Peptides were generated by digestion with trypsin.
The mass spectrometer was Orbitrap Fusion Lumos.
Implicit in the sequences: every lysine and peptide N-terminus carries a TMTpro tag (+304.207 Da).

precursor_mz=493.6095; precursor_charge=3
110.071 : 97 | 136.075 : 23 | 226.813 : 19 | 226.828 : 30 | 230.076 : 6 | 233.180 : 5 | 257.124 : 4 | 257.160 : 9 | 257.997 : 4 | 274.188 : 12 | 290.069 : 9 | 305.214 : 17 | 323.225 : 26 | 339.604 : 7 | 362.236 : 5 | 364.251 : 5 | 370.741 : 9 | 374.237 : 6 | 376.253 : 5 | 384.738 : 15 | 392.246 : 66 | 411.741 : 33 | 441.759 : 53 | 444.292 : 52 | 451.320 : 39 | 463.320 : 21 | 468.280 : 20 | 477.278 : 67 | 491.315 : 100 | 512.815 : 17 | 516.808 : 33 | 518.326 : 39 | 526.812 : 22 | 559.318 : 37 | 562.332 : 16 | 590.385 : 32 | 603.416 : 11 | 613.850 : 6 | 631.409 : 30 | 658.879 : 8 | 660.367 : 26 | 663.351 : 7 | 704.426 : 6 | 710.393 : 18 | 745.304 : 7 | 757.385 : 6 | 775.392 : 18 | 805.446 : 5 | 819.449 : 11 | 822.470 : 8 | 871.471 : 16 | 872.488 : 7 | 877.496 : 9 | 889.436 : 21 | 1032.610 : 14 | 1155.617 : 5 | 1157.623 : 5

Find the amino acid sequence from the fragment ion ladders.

Neutral mass 1477.807 Da (precursor m/z 493.6095, 3+).

y series read C-terminus first; origin at water plus a proton (19.018):
y2 274.188: +255.170 = possibly R + V
y4 444.292: +170.104 = possibly A + V, or G + L/I
y5 559.318: +115.026 = D
y6 660.367: +101.049 = T
y7 775.392: +115.025 = D
y8 889.436: +114.044 = N
Delta mass, final y ion to intact peptide (MH+): 589.38 = a stretch of undetermined residues

b series, N-terminal residue first, counted from a proton (1.007):
b1 392.246: +391.239 = S with the terminal +304.21
b2 491.315: +99.069 = V
b3 590.385: +99.070 = V
b4 704.426: +114.041 = N
b5 819.449: +115.023 = D

That gives SVVNDTD[170.104 Da][255.170 Da]; these steps do not settle the rest.

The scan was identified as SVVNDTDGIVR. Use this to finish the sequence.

The gap of 170.104 is GI, calculated 170.106.
The gap of 255.170 is VR, calculated 255.170.
The peptide's calculated mass is 1477.806 Da.

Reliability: very high, 99%
Peak identities:
m/z 257.160: y(2)-NH3
m/z 274.188: y(2)
m/z 305.214: tag ion
m/z 364.251: a(1)
m/z 392.246: b(1)
m/z 444.292: y(4)
m/z 463.320: a(2)
m/z 491.315: b(2)
m/z 559.318: y(5)
m/z 590.385: b(3)
m/z 660.367: y(6)
m/z 704.426: b(4)
m/z 757.385: y(7)-H2O
m/z 775.392: y(7)
m/z 819.449: b(5)
m/z 889.436: y(8)